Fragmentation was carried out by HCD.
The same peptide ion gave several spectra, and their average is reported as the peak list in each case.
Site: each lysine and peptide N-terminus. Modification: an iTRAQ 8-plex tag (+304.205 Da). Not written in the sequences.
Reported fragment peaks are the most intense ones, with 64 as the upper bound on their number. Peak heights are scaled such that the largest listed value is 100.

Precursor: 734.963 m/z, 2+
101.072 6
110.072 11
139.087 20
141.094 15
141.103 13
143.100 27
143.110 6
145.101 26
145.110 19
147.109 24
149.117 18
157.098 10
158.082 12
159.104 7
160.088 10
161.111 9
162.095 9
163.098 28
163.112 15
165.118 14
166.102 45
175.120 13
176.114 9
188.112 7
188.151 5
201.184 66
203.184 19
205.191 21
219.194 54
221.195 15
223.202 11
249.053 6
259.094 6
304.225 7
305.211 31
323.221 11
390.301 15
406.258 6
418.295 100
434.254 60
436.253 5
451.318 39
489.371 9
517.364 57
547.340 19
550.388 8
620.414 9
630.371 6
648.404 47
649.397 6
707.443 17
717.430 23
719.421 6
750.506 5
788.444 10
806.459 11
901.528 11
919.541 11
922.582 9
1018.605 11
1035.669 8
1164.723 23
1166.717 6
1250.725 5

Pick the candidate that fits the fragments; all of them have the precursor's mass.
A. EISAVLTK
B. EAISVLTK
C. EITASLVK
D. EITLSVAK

Chosen: C (EITASLVK). Compare the matched b and y ions: 7 for A, 4 for B, 11 for C and 7 for D.

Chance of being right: 99%
Fragment assignments: 434.254 -> b1+, 451.318 -> y1+, 305.211 -> tag ion, 547.340 -> b2+, 1018.605 -> b7+, 806.459 -> b5+, 901.528 -> b6-H2O+, 919.541 -> b6+, 788.444 -> b5-H2O+, 922.582 -> y6+, 550.388 -> y2+, 1035.669 -> y7+, 719.421 -> b4+, 630.371 -> b3-H2O+, 406.258 -> a1+, 750.506 -> y4+